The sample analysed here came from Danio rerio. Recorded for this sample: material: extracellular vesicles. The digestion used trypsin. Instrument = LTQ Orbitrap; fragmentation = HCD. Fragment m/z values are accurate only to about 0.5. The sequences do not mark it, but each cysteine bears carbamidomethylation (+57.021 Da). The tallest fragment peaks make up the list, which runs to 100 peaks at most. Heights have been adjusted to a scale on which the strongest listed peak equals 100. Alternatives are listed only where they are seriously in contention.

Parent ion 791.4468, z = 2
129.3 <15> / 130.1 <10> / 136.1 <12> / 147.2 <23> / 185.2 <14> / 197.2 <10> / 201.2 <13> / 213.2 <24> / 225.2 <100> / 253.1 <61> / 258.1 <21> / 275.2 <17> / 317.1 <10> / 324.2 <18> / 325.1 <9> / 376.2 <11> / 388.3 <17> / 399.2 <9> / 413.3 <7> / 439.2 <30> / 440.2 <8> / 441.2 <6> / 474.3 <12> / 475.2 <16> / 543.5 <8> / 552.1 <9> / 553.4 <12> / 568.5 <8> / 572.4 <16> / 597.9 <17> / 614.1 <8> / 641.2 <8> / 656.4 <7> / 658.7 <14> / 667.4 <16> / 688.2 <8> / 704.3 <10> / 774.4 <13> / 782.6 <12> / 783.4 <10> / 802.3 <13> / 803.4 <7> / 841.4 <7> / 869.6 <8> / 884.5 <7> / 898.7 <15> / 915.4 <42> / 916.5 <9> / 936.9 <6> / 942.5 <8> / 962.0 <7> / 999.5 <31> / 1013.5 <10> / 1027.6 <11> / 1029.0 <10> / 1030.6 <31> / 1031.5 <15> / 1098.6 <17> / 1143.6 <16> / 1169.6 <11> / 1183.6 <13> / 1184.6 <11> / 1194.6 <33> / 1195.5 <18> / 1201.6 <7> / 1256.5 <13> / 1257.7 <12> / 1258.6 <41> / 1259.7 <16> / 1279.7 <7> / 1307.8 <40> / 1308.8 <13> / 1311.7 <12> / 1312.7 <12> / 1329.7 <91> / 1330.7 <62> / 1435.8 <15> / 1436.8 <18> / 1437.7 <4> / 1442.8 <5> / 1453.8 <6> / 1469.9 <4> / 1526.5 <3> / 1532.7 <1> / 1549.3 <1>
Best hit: [Delta:H(2)C(2)]-ILADIDIREEIQK [80%]
Neutral mass: 1580.879 Da
Annotation: 147.2 y1 | 225.2 a2 | 253.1 b2 | 258.1 y2-NH3 | 275.2 y2 | 324.2 b3 | 388.3 y3 | 439.2 b4 | 440.2 b4+i | 572.4 y9(2+) | 597.9 b10(2+) | 656.4 y11-H2O(2+) | 667.4 b6 | 782.6 precursor-H2O(2+) | 802.3 y6 | 803.4 y6+i | 915.4 y7 | 916.5 y7+i | 1013.5 y8-NH3 | 1030.6 y8 | 1031.5 y8+i | 1143.6 y9 | 1194.6 b10 | 1195.5 b10+i | 1258.6 y10 | 1259.7 y10+i | 1279.7 a11 | 1307.8 b11 | 1308.8 b11+i | 1329.7 y11 | 1330.7 y11+i | 1435.8 b12 | 1442.8 y12